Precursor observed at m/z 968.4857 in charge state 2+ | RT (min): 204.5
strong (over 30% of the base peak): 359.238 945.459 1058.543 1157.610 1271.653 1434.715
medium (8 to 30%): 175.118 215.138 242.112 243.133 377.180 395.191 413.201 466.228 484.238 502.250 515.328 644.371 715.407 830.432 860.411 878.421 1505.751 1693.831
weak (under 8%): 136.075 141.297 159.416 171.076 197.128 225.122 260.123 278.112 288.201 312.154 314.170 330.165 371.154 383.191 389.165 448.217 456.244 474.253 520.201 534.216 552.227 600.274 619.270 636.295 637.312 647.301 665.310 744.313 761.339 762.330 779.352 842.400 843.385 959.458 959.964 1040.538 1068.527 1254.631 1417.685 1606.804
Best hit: EISTAYNVLDDEAGVALR
Confidence in the match: 0.98
Modifications: none | Theoretical neutral mass: 1934.9585 Da | Share of listed intensity explained: 85% | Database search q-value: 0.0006 | Observed mass: 1934.957 Da
Annotated peaks:
m/z 136.075: imm Y
m/z 175.118: y1
m/z 215.138: a2
m/z 225.122: b2-H2O
m/z 242.112: STA-H2O internal
m/z 243.133: b2
m/z 260.123: STA internal
m/z 278.112: YN internal
m/z 288.201: y2
m/z 312.154: b3-H2O
m/z 330.165: b3
m/z 359.238: y3
m/z 377.180: YNV internal
m/z 413.201: b4-H2O
m/z 448.217: AYNV internal
m/z 474.253: a5
m/z 484.238: b5-H2O
m/z 502.250: b5
m/z 515.328: y5
m/z 637.312: a6
m/z 647.301: b6-H2O
m/z 665.310: b6
m/z 715.407: y7
m/z 761.339: b7-H2O
m/z 762.330: b7-NH3
m/z 779.352: b7
m/z 830.432: y8
m/z 860.411: b8-H2O
m/z 878.421: b8
m/z 945.459: y9
m/z 959.964: prec-NH3^2
m/z 1040.538: y10-H2O
m/z 1058.543: y10
m/z 1157.610: y11
m/z 1254.631: y12-NH3
m/z 1271.653: y12
m/z 1417.685: y13-NH3
m/z 1434.715: y13
m/z 1505.751: y14
m/z 1606.804: y15
m/z 1693.831: y16

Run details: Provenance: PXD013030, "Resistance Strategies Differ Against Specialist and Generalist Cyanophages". The sample: organism: Synechococcus; treatment: cyanophage infection. Proteins were proteolysed with trypsin. MS/MS on Q Exactive, fragmentation by HCD.